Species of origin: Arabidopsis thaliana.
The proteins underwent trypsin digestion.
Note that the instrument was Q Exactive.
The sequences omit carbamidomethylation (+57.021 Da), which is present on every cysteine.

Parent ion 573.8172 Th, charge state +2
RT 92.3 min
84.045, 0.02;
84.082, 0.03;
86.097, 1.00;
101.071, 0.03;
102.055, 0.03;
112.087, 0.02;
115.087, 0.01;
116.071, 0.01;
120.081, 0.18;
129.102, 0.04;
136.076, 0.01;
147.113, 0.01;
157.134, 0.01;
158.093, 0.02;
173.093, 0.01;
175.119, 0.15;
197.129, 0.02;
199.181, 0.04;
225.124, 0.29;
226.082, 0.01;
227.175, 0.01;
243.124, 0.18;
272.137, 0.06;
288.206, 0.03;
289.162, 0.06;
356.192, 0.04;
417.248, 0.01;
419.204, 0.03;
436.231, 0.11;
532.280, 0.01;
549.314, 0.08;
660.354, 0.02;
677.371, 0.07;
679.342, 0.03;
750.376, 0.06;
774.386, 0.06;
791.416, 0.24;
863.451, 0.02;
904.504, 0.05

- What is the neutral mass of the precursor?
  The value is 1145.620 Da, the product of (m/z − 1.00728) and 2.

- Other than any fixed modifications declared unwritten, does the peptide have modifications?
  Yes. Modification entry: acetylation on the N-terminus.

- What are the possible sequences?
  (ac)-SLLNQLFNR (0.99)

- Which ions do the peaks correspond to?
  175.119: y1
289.162: y2
436.231: y3
549.314: y4
677.371: y5
791.416: y6
904.504: y7
158.093: y1-NH3
272.137: y2-NH3
419.204: y3-NH3
660.354: y5-NH3
774.386: y6-NH3
225.124: b2-H2O
102.055: a1
199.181: int LL-CO
227.175: int LL
356.192: int LNQ
84.045: immonium Q-NH3
86.097: immonium L/I
101.071: immonium Q
112.087: immonium R-NH3
120.081: immonium F